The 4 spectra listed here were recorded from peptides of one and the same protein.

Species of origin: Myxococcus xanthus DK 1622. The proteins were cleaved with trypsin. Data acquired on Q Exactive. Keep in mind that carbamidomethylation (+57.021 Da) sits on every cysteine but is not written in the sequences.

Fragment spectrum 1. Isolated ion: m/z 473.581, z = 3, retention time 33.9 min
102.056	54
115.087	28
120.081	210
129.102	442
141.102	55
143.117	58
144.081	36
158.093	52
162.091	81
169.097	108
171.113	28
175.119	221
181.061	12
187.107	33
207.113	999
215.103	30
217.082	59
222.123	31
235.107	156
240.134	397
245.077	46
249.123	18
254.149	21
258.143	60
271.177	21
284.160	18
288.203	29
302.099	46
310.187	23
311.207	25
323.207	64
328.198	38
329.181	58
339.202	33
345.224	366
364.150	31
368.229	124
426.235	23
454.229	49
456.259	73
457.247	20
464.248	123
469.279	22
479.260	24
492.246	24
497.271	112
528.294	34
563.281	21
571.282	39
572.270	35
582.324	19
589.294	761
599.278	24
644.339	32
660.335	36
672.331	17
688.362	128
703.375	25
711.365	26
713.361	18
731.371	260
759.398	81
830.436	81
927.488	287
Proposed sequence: SFEKPAAVDEGLR - firm, 99%
Peak annotations: immonium E at 102.056, immonium F at 120.081, int PA-CO at 141.102, int AV-CO at 143.117, y1-NH3 at 158.093, int PA at 169.097, int AV at 171.113, y1 at 175.119, int VD-CO at 187.107, a2 at 207.113, int VD at 215.103, int DE-CO at 217.082, b2 at 235.107, int PAA at 240.134, int DE at 245.077, int EK at 258.143, y2-NH3 at 271.177, y2 at 288.203, int DEG at 302.099, y3-NH3 at 328.198, int PAAV at 339.202, y3 at 345.224, b3 at 364.150, int KPAA at 368.229, int EKPA at 426.235, int PAAVD at 454.229, y4-H2O at 456.259, y9++ at 464.248, b4 at 492.246, y10++ at 528.294, b5-H2O at 571.282, b5-NH3 at 572.270, b5 at 589.294, b6 at 660.335, y6 at 688.362, a7 at 703.375, b7-H2O at 713.361, b7 at 731.371, y7 at 759.398, b8 at 830.436, y9 at 927.488

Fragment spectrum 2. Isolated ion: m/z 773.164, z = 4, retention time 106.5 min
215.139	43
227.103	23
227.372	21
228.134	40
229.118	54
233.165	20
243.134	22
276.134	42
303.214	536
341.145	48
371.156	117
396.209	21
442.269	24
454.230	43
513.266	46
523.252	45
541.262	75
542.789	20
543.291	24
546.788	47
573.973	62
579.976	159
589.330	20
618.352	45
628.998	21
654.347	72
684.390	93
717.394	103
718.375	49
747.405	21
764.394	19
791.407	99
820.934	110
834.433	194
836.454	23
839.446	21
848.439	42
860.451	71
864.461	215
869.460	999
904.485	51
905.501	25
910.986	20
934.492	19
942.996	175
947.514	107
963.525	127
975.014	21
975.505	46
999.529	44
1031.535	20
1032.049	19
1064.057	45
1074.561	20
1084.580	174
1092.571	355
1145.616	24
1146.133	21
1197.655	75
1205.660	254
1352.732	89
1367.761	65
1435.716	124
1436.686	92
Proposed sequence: KIAEFGAFVELFPGTDGLIHISELSDKR - firm, 99%
Peak annotations: int EL-CO at 215.139, int VE at 229.118, int EL at 243.134, int FGA at 276.134, y2 at 303.214, int PGTD at 371.156, b4 at 442.269, int PGTDGL at 541.262, y9++ at 542.789, y9++ isotope at 543.291, b10++ at 546.788, y16+++ at 579.976, b5 at 589.330, y5 at 618.352, y17+++ at 628.998, y12++ at 684.390, b7 at 717.394, y6 at 747.405, y15++ at 820.934, y7 at 834.433, y16-H2O++ at 860.451, b8 at 864.461, y16++ at 869.460, y17-NH3++ at 934.492, y17++ at 942.996, y8 at 947.514, b9 at 963.525, y18++ at 999.529, y19++ at 1064.057, b10-H2O at 1074.561, y9 at 1084.580, b10 at 1092.571, y10 at 1197.655, b11 at 1205.660, b12 at 1352.732, y12 at 1367.761

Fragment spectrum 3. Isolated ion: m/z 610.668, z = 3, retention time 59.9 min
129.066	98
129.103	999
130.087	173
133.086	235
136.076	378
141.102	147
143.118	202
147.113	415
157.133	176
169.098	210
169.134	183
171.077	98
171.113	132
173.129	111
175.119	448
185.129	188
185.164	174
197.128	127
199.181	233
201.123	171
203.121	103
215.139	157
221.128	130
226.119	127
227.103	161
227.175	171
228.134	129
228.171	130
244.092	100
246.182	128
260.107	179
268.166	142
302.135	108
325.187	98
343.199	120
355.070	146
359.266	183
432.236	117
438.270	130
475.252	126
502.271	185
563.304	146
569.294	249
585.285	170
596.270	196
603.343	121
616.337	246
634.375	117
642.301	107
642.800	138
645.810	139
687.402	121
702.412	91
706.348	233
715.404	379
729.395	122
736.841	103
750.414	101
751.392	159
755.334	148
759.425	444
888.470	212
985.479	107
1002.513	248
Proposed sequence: VKSVSDVLNEGDEVLVK - firm, 99%
Peak annotations: y1-H2O at 129.103, y1-NH3 at 130.087, y1 at 147.113, b2 at 228.171, y2 at 246.182, int VSD at 302.135, y3 at 359.266, b6 at 616.337, a7 at 687.402, y6 at 702.412, b7 at 715.404, y7 at 759.425, y8 at 888.470, y9-NH3 at 985.479, y9 at 1002.513

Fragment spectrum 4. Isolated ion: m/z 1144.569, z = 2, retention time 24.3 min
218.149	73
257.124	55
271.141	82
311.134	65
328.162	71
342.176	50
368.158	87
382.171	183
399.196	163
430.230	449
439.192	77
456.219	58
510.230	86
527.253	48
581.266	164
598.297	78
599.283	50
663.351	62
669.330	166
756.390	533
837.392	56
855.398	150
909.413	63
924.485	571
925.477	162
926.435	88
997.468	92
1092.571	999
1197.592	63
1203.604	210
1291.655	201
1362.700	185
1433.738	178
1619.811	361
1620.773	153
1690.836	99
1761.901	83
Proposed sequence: AAQQGAAAGEAAAQPAPAPTQPDAK - firm, 99%
Peak annotations: y2 at 218.149, int QQ at 257.124, b3 at 271.141, int AQQ at 328.162, int AAAQ at 342.176, b4-NH3 at 382.171, b4 at 399.196, y4 at 430.230, b5-NH3 at 439.192, b5 at 456.219, b6-NH3 at 510.230, b6 at 527.253, b7-NH3 at 581.266, b7 at 598.297, b8 at 669.330, y7 at 756.390, b10-H2O at 837.392, b10 at 855.398, b11-NH3 at 909.413, y9 at 924.485, b11 at 926.435, b12 at 997.468, y11 at 1092.571, y12-NH3 at 1203.604, y13 at 1291.655, y14 at 1362.700, y15 at 1433.738, y17 at 1619.811, y18 at 1690.836, y19 at 1761.901

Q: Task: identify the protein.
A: Polyribonucleotide nucleotidyltransferase (pnp, Q1DAM1).

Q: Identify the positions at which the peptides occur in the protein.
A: SFEKPAAVDEGLR (228-240), KIAEFGAFVELFPGTDGLIHISELSDKR (631-658), VKSVSDVLNEGDEVLVK (659-675), AAQQGAAAGEAAAQPAPAPTQPDAK (697-721).

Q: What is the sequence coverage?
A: Out of 722 residues, 83; that is 11%.